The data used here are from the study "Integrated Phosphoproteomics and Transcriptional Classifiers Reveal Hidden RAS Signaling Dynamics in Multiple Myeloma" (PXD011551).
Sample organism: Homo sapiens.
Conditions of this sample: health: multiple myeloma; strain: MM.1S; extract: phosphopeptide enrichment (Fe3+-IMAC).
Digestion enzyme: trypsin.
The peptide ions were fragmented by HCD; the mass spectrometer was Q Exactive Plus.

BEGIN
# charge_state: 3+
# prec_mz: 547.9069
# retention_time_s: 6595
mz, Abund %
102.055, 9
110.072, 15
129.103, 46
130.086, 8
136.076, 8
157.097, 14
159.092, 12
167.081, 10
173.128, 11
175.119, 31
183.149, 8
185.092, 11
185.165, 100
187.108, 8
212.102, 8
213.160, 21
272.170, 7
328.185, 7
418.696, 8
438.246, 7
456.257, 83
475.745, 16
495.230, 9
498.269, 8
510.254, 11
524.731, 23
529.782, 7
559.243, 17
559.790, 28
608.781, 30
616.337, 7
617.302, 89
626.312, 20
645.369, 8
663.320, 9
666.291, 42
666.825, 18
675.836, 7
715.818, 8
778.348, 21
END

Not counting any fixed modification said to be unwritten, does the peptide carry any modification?
Yep: phosphorylation on S5 and phosphorylation on S10.

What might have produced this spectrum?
{"LVDVS[Phospho]PDRGS[Phospho]PPSR": 0.98}

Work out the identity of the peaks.
185.165 = a2+, 456.257 = y4+, 666.291 = y12-H3PO4++, 175.119 = y1+, 608.781 = y11-H3PO4++, 524.731 = y9++, 213.160 = b2+, 559.243 = y10-H3PO4++, 475.745 = y9-H3PO4++, 157.097 = int PS-CO, 185.092 = int PS, 167.081 = int PS-H2O, 715.818 = y13-H3PO4++, 418.696 = y7++, 328.185 = b3+, 438.246 = y4-H2O+

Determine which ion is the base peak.
m/z 185.165 is assigned as a2+, that is, the first 2 residues (LV), charge 1+, minus CO.

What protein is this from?
G2 and S phase-expressed protein 1 (GTSE1, Q9NYZ3), residues 590 to 603.